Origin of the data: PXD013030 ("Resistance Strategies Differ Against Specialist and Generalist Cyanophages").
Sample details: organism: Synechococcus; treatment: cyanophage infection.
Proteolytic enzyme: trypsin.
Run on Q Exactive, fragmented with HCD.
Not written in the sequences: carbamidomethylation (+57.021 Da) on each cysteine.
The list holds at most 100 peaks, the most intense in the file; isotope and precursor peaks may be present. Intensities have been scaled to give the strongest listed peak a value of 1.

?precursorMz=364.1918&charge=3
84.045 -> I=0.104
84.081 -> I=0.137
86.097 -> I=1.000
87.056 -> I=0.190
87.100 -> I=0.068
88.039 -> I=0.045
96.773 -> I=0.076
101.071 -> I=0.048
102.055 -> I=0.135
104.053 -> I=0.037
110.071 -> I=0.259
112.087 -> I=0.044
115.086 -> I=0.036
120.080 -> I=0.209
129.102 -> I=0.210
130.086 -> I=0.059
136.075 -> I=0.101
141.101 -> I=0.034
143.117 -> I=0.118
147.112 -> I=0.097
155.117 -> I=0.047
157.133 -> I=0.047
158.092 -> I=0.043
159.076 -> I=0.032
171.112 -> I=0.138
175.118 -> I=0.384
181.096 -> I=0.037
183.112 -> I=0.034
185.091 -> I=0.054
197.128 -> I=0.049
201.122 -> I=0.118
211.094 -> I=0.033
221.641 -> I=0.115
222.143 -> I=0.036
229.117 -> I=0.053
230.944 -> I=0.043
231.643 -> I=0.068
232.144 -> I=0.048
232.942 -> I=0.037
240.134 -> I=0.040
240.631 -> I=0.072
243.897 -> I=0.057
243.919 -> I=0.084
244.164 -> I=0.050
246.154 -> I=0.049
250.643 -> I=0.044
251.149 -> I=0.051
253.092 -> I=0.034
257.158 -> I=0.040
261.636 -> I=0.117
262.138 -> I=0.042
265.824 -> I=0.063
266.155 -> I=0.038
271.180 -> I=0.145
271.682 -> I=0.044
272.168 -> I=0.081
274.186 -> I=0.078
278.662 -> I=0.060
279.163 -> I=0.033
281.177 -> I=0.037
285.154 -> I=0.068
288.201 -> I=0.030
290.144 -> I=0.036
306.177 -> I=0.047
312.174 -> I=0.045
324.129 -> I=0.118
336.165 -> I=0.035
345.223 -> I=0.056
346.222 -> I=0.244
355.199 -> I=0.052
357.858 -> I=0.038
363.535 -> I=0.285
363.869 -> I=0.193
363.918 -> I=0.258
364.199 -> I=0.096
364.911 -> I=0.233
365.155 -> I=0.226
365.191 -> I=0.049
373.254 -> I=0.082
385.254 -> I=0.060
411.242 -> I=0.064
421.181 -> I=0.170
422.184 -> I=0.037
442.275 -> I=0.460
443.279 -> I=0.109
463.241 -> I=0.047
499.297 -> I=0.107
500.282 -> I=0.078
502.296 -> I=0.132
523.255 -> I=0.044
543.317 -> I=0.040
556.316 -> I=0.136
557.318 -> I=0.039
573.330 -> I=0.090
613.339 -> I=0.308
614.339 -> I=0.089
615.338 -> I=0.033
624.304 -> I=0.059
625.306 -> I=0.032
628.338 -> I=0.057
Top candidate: HDAPPAEVVR (0.99)
Modified residues: none
Elemental formula: C47H75N15O15
Mass error: -2.9 ppm
Explained intensity: 18%
Precursor neutral mass: 1089.554 Da
Order not shown by the fragments: H1-D2
Peak identities:
immonium E-H2O: 84.045
immonium D: 88.039
immonium E: 102.055
immonium H: 110.071
immonium R-NH3: 112.087
y1-NH3: 158.092
y1: 175.118
b4²⁺: 211.094
b2: 253.092
y2-NH3: 257.158
y2: 274.186
b3: 324.129
y3: 373.254
b4: 421.181
b4+i: 422.184
y4: 502.296
y5: 573.330
Apparently also in the isolation window: LGNPVAR [z=2] - b2 171.112, y2 246.154, b3 285.154, y3 345.223, y4 442.275, y5 556.316, y6 613.339